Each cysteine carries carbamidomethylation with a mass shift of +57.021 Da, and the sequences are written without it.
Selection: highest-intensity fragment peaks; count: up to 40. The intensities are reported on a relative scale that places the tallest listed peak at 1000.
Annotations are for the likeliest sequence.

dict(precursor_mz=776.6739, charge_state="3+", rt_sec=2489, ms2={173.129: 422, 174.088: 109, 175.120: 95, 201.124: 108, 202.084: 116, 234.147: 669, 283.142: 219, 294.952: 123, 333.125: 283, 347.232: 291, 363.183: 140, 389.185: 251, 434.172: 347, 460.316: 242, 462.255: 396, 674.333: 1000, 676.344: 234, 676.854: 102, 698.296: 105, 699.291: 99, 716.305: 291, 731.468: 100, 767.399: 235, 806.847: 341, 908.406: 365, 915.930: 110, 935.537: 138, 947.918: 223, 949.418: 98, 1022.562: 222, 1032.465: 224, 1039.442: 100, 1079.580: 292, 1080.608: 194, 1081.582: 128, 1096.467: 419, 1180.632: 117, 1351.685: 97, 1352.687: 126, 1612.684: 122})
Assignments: y1 175.120, y3 363.183, y4 462.255, y6 674.333, y8 908.406, y9 1039.442, y10 1096.467, y14 1612.684, y14²⁺ 806.847, y17²⁺ 947.918, b2 202.084, b3 333.125, b4 434.172, b7 716.305, y10-CH4SO 1032.465, b7-H2O 698.296, a2 174.088, internal PNA 283.142, internal PYQ 389.185
Sequence: NSMTPNAPYQQGMSM(+15.99)PDVMGR (confidence 99%)
Monoisotopic mass: 2326.9803 Da; Precursor mass error: +8.4 ppm; Explained intensity: 55%; Bond coverage: 11 of 20; Observed mass: 2327.000 Da; Order not fixed by the main ion series: N1-S2, P5-A7, P8-Q11, S14-M15, P16-D17, M19-G20

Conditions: Derived from Homo sapiens. Cleaved with trypsin. Frag. method: HCD.